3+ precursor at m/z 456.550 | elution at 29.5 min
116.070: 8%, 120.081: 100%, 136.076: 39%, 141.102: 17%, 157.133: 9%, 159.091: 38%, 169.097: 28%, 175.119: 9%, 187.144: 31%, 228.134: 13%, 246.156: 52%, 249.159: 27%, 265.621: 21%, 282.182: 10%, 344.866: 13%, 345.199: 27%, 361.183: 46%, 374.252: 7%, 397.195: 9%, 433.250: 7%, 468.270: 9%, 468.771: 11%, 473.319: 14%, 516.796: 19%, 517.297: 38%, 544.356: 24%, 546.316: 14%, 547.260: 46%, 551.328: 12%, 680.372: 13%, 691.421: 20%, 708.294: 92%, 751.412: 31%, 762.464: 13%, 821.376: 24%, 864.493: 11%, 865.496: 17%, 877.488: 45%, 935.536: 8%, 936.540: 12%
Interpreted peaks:
175.119: y1 +R
246.156: y2 +A
361.183: y3 +D
547.260: y4 +W
708.294: b6
821.376: b7 +L
265.621: y4-NH3²⁺
120.081: immonium F
159.091: immonium W
Top hit: SDRFSDLWDAR
Assignment confidence: 99%
Modified residues: none
Theoretical neutral mass: 1366.6266 Da
Bonds covered: 5 of 10
Protein match: Pre-heme d1 synthase (Amuc_0791, B2UQ90)
Protein's organism: Akkermansia muciniphila
Probable second peptide in the scan: LYTIDAFAVARK [z=3] - y3 374.252, y4 473.319, y5 544.356, y6 691.421, y7 762.464, y8 877.488

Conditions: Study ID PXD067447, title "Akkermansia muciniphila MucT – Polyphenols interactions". The sample under study is from Akkermansia muciniphila ATCC BAA-835. Sample details: strain: MucT (ATCC BAA-835); material: cells; medium: basal medium; treatment: vehicle control; time: 12 h. The digestion used trypsin. Spectra were acquired by HCD fragmentation; the instrument was Orbitrap Exploris 480.